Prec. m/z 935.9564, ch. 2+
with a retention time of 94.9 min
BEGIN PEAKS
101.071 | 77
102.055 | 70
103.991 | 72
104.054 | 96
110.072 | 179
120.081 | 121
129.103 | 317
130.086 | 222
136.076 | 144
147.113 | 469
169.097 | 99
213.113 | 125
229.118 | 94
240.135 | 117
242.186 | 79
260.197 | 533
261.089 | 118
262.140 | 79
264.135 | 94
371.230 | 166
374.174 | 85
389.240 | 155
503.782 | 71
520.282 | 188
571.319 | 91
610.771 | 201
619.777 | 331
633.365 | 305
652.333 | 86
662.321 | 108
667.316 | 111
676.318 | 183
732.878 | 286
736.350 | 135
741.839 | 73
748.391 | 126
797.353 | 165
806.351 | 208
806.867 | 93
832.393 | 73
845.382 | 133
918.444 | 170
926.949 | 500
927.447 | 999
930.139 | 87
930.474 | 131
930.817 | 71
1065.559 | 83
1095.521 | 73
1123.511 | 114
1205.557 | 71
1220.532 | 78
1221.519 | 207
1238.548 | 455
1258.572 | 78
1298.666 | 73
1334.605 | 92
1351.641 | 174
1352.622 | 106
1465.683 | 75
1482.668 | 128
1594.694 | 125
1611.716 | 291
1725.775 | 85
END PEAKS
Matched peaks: 147.113 -> y1 +K | 260.197 -> y2 +L | 389.240 -> y3 +E | 520.282 -> y4 +M | 633.365 -> y5 +L | 748.391 -> y6 +D | 1065.559 -> y9 +GFI | 732.878 -> y13^2 | 806.351 -> b7 | 1123.511 -> b10 +GFI | 1238.548 -> b11 +D | 619.777 -> b11^2 | 1351.641 -> b12 +L | 676.318 -> b12^2 | 1482.668 -> b13 +M | 741.839 -> b13^2 | 1611.716 -> b14 +E | 129.103 -> y1-H2O | 130.086 -> y1-NH3 | 242.186 -> y2-H2O | 371.230 -> y3-H2O | 1220.532 -> b11-H2O | 1221.519 -> b11-NH3 | 610.771 -> b11-H2O^2 | 1334.605 -> b12-NH3 | 667.316 -> b12-H2O^2 | 1594.694 -> b14-NH3 | 797.353 -> b14-H2O^2 | 101.071 -> a1 | 264.135 -> a2 | 1095.521 -> a10 | 926.949 -> parent-H2O^2 | 927.447 -> parent-NH3^2 | 229.118 -> int. ID | 261.089 -> int. ME | 374.174 -> int. LME | 102.055 -> immonium E | 104.054 -> immonium M | 120.081 -> immonium F | 136.076 -> immonium Y
Match: QYDAGRDGFIDLMELK - secure
Modifications: none
Molecular formula: C82H127N21O27S
Calculated monoisotopic mass: 1869.8931 Da
Precursor error: +2.8 ppm
Cleavages seen: 8 of 15
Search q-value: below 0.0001
Stretches of unproven order: Q1-D3, A4-D7, G8-I10

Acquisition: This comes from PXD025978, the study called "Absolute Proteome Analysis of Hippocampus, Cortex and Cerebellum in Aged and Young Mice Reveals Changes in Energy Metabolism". Derived from Mus musculus. Sample conditions: strain: C57BL/10J; extract: SDS lysate, MED FASP LysC and trypsin digest. Digestion: trypsin. Fragmentation: HCD; instrument: Q Exactive HF.